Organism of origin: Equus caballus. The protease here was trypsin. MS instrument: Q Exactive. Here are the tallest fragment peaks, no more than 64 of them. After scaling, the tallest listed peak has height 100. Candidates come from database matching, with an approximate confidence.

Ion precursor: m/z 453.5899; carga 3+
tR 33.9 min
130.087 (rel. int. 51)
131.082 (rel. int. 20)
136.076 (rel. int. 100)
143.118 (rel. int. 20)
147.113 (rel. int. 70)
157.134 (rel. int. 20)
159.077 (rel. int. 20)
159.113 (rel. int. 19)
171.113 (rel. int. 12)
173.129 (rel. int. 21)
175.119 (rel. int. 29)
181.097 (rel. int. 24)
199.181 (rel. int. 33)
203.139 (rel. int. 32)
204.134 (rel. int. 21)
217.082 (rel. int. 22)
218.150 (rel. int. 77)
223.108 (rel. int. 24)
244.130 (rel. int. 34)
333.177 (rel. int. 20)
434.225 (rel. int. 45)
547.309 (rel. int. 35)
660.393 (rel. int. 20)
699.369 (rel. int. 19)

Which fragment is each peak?
147.113	y1
218.150	y2
333.177	y3
434.225	y4
547.309	y5
660.393	y6
244.130	b2
699.369	b7
130.087	y1-NH3
131.082	SA-CO internal
159.077	SA internal
217.082	TD internal

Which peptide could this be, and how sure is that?
KDPTVSALITDAK (99%)

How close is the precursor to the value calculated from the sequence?
Since the calculated m/z is 453.5890, the error works out to +1.9 ppm.

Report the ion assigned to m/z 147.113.
m/z: 147.113 | Ion: y1 | Description: the last residue (K), charge 1+